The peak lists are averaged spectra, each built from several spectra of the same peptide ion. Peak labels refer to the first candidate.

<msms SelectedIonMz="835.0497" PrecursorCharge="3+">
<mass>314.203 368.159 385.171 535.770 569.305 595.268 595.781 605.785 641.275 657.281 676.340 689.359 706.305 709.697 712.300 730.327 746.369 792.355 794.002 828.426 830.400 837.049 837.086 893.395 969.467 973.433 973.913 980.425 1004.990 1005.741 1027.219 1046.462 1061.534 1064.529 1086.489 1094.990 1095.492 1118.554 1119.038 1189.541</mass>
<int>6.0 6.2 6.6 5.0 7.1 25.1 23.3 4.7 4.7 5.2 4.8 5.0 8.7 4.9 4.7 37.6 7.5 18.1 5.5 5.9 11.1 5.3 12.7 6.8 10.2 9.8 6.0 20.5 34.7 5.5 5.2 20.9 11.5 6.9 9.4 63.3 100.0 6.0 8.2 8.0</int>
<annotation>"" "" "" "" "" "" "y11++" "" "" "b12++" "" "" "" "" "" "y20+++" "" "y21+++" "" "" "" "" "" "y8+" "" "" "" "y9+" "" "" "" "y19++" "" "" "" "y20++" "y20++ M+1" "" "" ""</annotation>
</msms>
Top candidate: GAWPFSTADHGWPISDC(+57.02)TAEGLK, low

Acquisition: The sample was sourced from Zea mays. Ion dissociation was performed by CID.